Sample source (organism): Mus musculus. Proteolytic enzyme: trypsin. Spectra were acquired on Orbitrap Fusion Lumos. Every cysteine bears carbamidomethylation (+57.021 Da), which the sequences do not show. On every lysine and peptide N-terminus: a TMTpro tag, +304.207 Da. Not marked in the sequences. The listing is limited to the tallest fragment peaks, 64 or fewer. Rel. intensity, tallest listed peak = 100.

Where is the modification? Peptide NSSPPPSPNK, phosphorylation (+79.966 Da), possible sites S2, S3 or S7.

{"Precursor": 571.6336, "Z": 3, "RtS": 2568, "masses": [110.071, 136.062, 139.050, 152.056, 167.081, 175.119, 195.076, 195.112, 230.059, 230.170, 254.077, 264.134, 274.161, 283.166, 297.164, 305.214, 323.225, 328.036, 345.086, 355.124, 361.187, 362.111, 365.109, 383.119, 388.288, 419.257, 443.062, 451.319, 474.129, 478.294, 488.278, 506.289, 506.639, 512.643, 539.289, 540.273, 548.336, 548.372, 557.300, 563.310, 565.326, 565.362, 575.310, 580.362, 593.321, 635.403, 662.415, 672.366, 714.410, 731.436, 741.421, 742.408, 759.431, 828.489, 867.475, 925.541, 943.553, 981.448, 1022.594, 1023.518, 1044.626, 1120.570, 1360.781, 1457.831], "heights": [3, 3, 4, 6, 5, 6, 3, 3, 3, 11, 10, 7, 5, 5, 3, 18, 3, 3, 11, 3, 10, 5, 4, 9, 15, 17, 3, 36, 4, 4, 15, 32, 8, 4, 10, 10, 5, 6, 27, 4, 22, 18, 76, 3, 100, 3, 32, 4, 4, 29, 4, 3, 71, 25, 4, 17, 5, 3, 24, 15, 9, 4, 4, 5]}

Supporting ion data: b3 at 593.321, y6 at 1023.518 and y7 at 1120.570. Fit: S7, not S3. The observation of b2 at 506.289, b3 at 593.321 and y6 at 1023.518 is consistent with S7 and inconsistent with S2. The modification sits at S7, so the peptide is NSSPPPS(+79.97)PNK.

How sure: 99%
Peak annotations: y1 451.319, y2 565.362, y3 662.415, y6 1023.518, y7 1120.570, b1 419.257, b2 506.289, b3 593.321, y2-NH3 548.336, y4-H3PO4 731.436, y5-H3PO4 828.489, y6-H3PO4 925.541, y7-H3PO4 1022.594, b2-H2O 488.278, b3-H2O 575.310, b4-H2O 672.366, a2 478.294, a3 565.326, int. PP 195.112, int. PPS(+79.97) 362.111, intact tag 305.214